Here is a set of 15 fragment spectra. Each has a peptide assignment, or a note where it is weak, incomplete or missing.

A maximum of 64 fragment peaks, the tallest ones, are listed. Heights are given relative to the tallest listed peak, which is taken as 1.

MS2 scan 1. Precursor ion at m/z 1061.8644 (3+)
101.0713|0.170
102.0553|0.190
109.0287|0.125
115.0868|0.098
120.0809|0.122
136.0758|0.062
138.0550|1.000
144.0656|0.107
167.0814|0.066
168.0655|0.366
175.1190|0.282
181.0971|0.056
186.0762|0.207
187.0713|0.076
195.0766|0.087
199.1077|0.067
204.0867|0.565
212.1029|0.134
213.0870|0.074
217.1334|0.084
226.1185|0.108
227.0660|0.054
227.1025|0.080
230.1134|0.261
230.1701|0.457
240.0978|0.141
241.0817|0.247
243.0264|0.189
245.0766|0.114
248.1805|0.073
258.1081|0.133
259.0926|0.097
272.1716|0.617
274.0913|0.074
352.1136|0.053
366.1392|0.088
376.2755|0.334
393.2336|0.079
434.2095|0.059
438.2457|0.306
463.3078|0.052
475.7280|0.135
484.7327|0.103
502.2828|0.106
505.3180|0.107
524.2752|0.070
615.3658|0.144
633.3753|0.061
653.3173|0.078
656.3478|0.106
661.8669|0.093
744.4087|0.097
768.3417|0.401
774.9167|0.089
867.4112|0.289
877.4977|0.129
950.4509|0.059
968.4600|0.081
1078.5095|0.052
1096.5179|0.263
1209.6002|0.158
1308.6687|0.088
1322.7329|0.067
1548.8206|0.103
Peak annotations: none
Candidate: not identified

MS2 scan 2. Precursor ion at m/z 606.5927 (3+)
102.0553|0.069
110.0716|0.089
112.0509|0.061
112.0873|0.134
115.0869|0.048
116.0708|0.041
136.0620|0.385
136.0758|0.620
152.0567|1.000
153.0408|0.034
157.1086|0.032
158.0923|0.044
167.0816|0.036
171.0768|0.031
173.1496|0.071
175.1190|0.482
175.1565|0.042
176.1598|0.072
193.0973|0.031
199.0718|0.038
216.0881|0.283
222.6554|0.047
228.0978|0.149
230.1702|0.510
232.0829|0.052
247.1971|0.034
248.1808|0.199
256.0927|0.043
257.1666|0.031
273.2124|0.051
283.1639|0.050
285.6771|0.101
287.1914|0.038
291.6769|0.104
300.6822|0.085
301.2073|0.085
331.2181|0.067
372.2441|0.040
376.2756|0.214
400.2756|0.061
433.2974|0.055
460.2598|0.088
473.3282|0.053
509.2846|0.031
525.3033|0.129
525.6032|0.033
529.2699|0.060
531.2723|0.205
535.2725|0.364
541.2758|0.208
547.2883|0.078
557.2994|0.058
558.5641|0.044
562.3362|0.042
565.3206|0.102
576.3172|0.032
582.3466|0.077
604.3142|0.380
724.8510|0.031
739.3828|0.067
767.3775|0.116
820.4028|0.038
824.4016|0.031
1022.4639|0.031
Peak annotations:
* 102.06 = Imm-E
* 112.09 = Imm-R-NH3
* 136.08 = Imm-Y
* 157.11 = y1-H2O
* 158.09 = y1-NH3
* 175.12 = y1
* 222.66 = y3++
* 230.17 = tag ion
* 257.17 = y4-H3PO4++
* 300.68 = y5-H3PO4++
* 331.22 = b1
* 460.26 = b2
* 547.29 = b3
* 576.32 = a4
* 604.31 = b4
* 739.38 = a5
* 767.38 = b5
* 824.40 = b6
* 1022.46 = b8-H3PO4
Candidate: [TMT6plex]-TESGYGS[Phospho]ESS[Phospho]LRR
Probability: 0.65
Also possible: [TMT6plex]-TESGYGSES[Phospho]S[Phospho]LRR, 0.15; [TMT6plex]-TESGYGS[Phospho]ES[Phospho]SLRR, 0.15
The site of the modification is ambiguous.
Taxon: Homo sapiens

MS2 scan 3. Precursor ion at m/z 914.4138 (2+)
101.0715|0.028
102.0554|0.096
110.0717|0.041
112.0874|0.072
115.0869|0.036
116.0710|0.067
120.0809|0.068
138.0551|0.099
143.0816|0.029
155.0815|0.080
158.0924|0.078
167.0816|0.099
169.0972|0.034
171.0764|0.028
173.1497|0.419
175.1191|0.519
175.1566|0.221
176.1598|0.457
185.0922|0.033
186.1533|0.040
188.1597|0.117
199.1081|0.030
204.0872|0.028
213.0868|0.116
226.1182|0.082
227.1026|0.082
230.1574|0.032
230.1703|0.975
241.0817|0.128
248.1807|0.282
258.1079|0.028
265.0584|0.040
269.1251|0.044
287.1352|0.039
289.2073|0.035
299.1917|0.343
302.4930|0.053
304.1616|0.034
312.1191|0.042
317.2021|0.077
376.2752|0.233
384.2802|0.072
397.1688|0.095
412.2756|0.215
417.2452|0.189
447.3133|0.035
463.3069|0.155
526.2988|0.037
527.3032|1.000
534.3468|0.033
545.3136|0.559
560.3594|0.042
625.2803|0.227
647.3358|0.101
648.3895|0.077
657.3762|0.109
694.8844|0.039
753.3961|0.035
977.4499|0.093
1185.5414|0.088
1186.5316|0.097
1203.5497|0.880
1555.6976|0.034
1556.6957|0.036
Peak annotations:
* 102.06 = Imm-E
* 112.09 = Imm-R-NH3
* 158.09 = y1-NH3
* 175.12 = y1
* 230.17 = tag ion
* 287.14 = y2-NH3
* 304.16 = y2
* 397.17 = b1
* 412.28 = b2-H3PO4
* 417.25 = y3
* 527.30 = b3-H3PO4
* 625.28 = b3
* 647.34 = y5
* 753.40 = b5-H3PO4
* 977.45 = y8
* 1185.54 = y10-H2O
* 1186.53 = y10-NH3
* 1203.55 = y10
Candidate: [TMT6plex]-S[Phospho]LDPENSETELER
Probability: 0.99
Mods: a TMT 6/10/11-plex tag on the N-terminus and phosphorylation on S1; Elemental formula: C69[13C]4H120N18[15N]O33P; Calculated monoisotopic mass: 1826.8138 Da; Precursor mass error: -0.4 ppm; Taxon: Homo sapiens; Order not fixed by the main ion series: L2-D3, P4-E5, N6-E8, T9-E10

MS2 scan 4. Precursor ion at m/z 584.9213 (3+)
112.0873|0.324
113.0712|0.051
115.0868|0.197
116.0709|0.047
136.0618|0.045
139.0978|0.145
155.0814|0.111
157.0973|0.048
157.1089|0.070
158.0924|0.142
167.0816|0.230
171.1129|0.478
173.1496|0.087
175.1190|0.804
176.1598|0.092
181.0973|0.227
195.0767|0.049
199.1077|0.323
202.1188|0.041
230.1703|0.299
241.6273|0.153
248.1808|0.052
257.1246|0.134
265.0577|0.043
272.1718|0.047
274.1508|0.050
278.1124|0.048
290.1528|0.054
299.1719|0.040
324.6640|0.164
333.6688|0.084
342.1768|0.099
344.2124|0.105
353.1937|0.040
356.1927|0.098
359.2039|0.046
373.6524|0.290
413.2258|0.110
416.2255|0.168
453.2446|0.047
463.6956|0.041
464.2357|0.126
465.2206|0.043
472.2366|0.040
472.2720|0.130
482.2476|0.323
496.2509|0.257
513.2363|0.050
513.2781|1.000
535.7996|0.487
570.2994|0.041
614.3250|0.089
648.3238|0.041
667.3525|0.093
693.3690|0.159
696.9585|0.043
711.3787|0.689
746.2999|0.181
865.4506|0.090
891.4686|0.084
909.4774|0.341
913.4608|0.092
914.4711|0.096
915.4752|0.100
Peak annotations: none
Candidate: no reliable match

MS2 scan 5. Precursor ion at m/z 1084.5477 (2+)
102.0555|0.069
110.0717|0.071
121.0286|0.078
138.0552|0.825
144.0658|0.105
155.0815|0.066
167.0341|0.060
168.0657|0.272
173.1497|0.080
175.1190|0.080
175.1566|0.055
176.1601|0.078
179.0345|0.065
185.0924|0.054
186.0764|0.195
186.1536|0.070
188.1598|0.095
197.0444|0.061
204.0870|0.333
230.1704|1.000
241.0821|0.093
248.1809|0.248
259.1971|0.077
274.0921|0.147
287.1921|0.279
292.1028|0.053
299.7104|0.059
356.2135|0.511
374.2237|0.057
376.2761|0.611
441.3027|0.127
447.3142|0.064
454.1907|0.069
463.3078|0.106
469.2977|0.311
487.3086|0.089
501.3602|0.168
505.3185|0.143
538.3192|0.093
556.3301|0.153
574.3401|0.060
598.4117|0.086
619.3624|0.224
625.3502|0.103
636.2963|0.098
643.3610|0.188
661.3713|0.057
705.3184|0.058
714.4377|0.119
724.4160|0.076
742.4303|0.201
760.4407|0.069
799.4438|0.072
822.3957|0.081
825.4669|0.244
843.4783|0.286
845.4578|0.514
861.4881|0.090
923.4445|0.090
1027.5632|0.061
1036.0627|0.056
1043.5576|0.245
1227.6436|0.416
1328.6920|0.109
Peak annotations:
* 102.06 = Imm-E
* 185.09 = int. PS
* 230.17 = tag ion
* 259.20 = a1
* 287.19 = b1
* 356.21 = b2-H3PO4
* 376.28 = y1
* 454.19 = b2
* 469.30 = b3-H3PO4
* 487.31 = y2-H2O
* 505.32 = y2
* 556.33 = b4-H3PO4
* 619.36 = y3
* 636.30 = b4-H2O
* 643.36 = b5-H3PO4
* 742.43 = b6-H3PO4
* 822.40 = b6-H2O
* 843.48 = b7-H3PO4
* 845.46 = y5
* 923.44 = b7-H2O
* 1027.56 = b9-H3PO4
* 1043.56 = y7
* 1227.64 = y9
* 1328.69 = y10
Candidate: [TMT6plex]-GS[Phospho]LSSVTPSPTPENEK[TMT6plex]
Probability: 0.80
Also possible: [TMT6plex]-GSLSSVT[Phospho]PSPTPENEK[TMT6plex], 0.10
The site of the modification is ambiguous.
Taxon: Homo sapiens

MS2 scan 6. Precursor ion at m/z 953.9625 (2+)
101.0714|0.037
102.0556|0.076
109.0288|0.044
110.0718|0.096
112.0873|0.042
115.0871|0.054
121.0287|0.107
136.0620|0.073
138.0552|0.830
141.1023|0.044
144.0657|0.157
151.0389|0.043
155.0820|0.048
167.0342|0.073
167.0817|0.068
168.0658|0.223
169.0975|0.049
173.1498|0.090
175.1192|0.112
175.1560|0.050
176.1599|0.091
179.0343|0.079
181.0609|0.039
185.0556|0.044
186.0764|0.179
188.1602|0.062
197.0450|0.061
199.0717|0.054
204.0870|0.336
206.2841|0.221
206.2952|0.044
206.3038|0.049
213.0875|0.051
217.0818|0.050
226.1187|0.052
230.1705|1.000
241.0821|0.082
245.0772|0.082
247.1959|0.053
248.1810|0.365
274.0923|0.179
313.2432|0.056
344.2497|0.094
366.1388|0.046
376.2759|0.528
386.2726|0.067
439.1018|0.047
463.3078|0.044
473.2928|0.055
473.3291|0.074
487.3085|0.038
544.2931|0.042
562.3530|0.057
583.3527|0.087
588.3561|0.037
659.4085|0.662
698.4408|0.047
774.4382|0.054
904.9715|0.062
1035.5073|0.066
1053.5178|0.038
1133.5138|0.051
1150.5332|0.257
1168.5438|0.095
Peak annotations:
* 101.07 = Imm-Q
* 112.09 = Imm-R-NH3
* 230.17 = tag ion
* 376.28 = y1
* 386.27 = b1
* 562.35 = y2
* 583.35 = b3-H3PO4
* 659.41 = y3
* 774.44 = y4
* 904.97 = precursor-H3PO4++
* 1035.51 = b7-H3PO4
* 1150.53 = b8-H3PO4
Candidate: [TMT6plex]-RQS[Phospho]SSYDDPWK[TMT6plex]
Probability: 0.45
Also possible: [TMT6plex]-RQSS[Phospho]SYDDPWK[TMT6plex], 0.30; [TMT6plex]-RQSSS[Phospho]YDDPWK[TMT6plex], 0.20
The site of the modification is ambiguous.
Taxon: Homo sapiens

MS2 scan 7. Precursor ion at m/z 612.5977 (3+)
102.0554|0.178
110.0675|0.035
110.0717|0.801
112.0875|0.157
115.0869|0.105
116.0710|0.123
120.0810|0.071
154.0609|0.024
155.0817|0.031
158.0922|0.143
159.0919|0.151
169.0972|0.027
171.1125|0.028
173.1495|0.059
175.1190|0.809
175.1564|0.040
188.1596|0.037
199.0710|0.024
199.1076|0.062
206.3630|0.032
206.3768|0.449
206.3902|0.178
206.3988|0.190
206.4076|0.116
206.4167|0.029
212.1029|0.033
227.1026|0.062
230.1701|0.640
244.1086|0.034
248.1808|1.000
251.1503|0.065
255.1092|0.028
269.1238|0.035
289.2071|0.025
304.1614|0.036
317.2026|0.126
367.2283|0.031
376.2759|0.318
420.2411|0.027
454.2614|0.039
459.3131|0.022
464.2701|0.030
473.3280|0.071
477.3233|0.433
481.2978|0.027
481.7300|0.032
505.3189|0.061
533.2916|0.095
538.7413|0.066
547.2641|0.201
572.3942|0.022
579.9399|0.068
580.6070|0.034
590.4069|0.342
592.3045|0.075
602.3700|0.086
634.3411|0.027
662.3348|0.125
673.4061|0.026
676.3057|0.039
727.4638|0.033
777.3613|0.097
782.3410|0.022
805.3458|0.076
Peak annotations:
* 102.06 = Imm-E
* 112.09 = Imm-R-NH3
* 120.08 = Imm-F
* 158.09 = y1-NH3
* 159.09 = Imm-W
* 175.12 = y1
* 230.17 = tag ion
* 289.21 = a1
* 304.16 = y2
* 317.20 = b1
* 464.27 = b2
* 533.29 = b3-H3PO4
* 538.74 = y8++
* 547.26 = y4
* 579.94 = precursor-H3PO4+++
* 662.33 = b4-H3PO4
* 676.31 = y5
* 777.36 = b5-H3PO4
* 805.35 = y6
Candidate: [TMT6plex]-SFS[Phospho]EDREEGWER
Probability: 0.98
Mods: a TMT 6/10/11-plex tag on the N-terminus and phosphorylation on S3; Elemental formula: C72[13C]4H112N20[15N]O30P; Calculated monoisotopic mass: 1834.7726 Da; Precursor mass error: -0.7 ppm; Taxon: Homo sapiens; Order not fixed by the main ion series: S3-E4, D5-R6, G9-W10

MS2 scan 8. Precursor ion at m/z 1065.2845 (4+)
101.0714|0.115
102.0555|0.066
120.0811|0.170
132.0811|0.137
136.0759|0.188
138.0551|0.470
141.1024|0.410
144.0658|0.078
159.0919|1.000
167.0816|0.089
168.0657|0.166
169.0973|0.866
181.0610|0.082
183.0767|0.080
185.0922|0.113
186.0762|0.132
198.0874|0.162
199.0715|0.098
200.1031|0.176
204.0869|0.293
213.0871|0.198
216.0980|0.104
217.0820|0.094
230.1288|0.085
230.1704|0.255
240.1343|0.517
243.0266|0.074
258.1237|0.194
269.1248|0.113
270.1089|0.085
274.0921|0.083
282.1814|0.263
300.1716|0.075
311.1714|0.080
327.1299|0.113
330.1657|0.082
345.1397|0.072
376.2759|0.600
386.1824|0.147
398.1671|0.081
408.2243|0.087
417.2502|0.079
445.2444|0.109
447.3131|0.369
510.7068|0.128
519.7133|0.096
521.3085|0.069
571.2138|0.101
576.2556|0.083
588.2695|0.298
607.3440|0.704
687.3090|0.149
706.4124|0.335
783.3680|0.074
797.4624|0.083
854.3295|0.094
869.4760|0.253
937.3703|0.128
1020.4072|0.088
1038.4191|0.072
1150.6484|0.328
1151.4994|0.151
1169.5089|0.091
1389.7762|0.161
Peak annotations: none
Candidate: not identified

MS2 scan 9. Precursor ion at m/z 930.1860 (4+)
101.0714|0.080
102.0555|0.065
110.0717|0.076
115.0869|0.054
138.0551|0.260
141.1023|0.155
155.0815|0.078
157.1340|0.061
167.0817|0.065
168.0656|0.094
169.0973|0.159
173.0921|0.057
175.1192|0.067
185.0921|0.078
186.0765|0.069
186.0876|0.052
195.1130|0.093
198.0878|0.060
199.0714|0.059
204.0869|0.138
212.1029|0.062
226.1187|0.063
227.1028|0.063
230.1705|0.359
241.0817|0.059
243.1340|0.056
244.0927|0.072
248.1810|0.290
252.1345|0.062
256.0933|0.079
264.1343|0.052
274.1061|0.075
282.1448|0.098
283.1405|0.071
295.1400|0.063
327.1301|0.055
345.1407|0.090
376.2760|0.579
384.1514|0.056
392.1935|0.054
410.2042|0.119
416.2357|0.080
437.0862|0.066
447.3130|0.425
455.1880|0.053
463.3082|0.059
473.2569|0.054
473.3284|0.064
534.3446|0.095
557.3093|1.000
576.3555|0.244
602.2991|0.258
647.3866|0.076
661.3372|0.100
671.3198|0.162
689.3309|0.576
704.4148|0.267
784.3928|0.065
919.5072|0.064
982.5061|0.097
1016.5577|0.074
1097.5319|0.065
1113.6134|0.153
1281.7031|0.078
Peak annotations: none
Candidate: no reliable match

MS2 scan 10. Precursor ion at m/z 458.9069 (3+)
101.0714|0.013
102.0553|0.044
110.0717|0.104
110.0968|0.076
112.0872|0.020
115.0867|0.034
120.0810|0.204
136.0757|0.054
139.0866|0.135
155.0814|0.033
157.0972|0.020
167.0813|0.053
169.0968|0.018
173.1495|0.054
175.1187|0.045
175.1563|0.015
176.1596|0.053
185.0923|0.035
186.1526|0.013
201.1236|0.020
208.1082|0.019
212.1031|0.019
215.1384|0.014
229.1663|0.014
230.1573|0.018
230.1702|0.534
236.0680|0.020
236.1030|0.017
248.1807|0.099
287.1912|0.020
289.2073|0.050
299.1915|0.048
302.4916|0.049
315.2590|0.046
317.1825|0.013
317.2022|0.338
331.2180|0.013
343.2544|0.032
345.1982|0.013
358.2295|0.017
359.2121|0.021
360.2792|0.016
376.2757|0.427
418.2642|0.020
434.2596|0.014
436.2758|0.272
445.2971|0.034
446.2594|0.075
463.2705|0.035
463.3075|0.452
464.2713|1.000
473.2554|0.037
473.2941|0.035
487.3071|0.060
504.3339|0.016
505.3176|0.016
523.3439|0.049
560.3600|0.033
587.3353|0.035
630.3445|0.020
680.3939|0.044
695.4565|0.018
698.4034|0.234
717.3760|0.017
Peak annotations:
* 120.08 = Imm-F
* 157.10 = int. PS-CO
* 167.08 = int. PS-H2O
* 185.09 = int. PS
* 230.17 = tag ion
* 289.21 = a1
* 317.20 = b1
* 376.28 = y1
* 436.28 = a2
* 445.30 = y2-H2O
* 446.26 = b2-H2O
* 463.31 = y2
* 464.27 = b2
* 560.36 = y3
* 630.34 = b4-H2O
* 717.38 = b5-H3PO4
Candidate: [TMT6plex]-SFPSS[Phospho]PSK[TMT6plex]
Probability: 0.70
Also possible: [TMT6plex]-SFPS[Phospho]SPSK[TMT6plex], 0.25
The site of the modification is ambiguous.
Taxon: Homo sapiens

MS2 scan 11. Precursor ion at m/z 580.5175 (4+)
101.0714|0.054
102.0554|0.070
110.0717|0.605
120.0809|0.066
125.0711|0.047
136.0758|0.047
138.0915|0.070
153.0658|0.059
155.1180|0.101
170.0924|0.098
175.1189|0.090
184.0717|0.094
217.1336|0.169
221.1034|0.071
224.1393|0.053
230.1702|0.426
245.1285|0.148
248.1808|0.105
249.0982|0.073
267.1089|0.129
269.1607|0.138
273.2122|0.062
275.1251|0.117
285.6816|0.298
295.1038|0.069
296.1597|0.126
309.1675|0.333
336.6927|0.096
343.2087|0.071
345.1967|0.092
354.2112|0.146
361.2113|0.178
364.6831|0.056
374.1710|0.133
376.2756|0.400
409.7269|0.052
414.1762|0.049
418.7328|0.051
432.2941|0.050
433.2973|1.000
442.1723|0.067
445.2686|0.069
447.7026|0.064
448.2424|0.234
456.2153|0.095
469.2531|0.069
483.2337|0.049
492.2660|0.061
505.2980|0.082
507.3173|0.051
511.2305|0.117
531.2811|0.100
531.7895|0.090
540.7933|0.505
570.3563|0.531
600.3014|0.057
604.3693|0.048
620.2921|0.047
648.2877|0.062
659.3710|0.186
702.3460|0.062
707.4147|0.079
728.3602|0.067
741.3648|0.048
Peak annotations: none
Candidate: unassigned

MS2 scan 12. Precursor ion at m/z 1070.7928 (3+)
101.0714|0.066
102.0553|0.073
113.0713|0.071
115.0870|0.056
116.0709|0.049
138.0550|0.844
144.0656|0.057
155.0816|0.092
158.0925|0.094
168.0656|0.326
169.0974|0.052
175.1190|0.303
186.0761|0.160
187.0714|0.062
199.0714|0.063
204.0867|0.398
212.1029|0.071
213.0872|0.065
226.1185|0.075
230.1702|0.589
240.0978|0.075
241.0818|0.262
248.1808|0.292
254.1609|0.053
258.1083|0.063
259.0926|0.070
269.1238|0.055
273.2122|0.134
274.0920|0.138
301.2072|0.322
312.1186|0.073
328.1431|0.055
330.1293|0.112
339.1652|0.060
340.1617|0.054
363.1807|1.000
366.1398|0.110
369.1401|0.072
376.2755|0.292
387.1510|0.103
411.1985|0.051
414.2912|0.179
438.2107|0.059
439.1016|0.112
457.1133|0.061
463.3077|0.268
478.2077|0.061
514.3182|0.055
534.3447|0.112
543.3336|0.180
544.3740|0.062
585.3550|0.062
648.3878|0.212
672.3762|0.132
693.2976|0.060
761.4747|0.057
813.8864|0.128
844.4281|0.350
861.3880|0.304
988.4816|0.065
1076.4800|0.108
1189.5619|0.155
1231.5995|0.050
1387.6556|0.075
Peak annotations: none
Candidate: no peptide assigned

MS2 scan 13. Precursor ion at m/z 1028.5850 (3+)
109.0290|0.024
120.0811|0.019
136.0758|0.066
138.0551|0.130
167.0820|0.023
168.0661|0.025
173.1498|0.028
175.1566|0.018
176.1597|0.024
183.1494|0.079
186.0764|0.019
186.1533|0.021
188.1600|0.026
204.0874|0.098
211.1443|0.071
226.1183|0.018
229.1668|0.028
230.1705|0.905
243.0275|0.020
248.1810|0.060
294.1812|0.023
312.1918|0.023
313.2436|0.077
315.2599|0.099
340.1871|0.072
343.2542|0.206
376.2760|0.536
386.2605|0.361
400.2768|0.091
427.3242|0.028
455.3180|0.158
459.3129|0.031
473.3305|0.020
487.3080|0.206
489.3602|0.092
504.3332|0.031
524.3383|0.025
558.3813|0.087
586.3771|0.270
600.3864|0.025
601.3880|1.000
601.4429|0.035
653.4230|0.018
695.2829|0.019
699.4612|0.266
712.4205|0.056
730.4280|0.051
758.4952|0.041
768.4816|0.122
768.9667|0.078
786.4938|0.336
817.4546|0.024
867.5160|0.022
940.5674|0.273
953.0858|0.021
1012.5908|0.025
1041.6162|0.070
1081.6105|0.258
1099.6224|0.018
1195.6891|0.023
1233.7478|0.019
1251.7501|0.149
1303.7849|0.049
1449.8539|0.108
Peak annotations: none
Candidate: unassigned

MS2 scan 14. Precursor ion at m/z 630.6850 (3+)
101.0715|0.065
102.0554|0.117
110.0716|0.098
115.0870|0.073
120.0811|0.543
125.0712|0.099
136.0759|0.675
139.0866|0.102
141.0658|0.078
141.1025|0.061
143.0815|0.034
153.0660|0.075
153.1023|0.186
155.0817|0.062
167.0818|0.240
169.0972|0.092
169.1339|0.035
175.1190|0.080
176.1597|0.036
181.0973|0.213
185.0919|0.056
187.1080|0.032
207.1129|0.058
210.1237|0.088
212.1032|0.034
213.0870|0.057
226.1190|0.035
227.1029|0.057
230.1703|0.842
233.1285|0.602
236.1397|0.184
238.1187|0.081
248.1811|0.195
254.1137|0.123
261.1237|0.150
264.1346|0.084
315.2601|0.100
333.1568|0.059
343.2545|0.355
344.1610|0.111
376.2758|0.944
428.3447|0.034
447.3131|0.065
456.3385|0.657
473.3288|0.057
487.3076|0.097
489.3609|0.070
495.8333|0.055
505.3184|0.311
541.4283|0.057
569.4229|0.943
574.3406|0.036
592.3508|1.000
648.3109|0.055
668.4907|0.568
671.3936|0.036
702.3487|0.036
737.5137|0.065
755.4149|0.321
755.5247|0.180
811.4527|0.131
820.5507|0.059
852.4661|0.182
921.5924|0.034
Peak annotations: none
Candidate: unidentified

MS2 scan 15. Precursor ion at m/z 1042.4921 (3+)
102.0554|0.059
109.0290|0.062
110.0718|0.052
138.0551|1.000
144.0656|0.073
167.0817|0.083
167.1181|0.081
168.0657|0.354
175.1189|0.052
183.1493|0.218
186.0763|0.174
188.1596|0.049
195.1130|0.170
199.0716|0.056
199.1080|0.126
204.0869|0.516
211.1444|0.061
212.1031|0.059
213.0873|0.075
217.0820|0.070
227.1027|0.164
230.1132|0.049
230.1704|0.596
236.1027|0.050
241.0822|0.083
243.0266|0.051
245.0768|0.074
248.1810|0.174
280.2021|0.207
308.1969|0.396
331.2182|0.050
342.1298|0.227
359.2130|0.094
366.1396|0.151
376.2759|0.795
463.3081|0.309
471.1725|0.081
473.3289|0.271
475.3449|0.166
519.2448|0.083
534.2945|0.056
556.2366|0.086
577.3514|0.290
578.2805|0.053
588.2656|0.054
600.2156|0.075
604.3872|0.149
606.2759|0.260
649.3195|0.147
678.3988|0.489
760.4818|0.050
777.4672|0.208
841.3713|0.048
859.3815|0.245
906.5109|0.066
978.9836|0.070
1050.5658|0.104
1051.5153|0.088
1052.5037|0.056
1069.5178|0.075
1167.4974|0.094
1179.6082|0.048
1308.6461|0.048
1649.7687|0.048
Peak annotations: none
Candidate: unassigned

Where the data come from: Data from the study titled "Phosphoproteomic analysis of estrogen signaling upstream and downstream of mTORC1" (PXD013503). The specimen is from Homo sapiens. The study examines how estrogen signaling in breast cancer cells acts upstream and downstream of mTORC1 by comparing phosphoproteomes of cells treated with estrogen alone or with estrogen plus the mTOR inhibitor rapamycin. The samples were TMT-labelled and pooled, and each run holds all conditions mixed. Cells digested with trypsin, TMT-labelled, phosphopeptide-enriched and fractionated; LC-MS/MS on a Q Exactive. For these measurements the instrument was Q Exactive.